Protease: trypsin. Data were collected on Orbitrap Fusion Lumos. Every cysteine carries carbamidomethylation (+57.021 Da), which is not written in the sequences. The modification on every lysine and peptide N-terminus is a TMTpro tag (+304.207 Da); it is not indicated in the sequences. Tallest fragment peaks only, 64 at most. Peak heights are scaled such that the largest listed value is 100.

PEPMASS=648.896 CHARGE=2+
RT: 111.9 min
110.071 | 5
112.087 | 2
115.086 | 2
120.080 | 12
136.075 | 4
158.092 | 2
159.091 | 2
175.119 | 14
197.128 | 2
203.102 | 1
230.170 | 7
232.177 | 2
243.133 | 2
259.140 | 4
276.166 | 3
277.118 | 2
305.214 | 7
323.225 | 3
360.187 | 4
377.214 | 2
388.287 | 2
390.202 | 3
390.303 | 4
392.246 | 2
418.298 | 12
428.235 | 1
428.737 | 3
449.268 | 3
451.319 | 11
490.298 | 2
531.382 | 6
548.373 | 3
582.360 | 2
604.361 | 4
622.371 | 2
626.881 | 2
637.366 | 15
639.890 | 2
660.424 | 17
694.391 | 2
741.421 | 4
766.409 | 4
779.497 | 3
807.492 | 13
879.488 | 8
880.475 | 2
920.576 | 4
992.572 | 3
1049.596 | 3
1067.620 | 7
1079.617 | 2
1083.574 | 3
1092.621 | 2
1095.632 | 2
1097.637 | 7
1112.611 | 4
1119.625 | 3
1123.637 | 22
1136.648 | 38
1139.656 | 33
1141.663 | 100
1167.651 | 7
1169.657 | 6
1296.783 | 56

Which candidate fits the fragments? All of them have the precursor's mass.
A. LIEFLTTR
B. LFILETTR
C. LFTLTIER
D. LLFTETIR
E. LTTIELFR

The answer is A, LIEFLTTR.

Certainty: 0.99
Fragment annotation: 1296.783 is prec, 660.424 is b3, 637.366 is y5, 175.119 is y1, 807.492 is b4, 418.298 is b1, 120.080 is Imm-F, 879.488 is y7, 305.214 is tag ion, 531.382 is b2, 766.409 is y6, 390.303 is a1, 920.576 is b5, 360.187 is y3-NH3, 259.140 is y2-NH3, 390.202 is int IEF, 276.166 is y2, 779.497 is a4, 377.214 is y3, 158.092 is y1-NH3, 639.890 is prec-H2O++, 112.087 is Imm-R-NH3, 490.298 is y4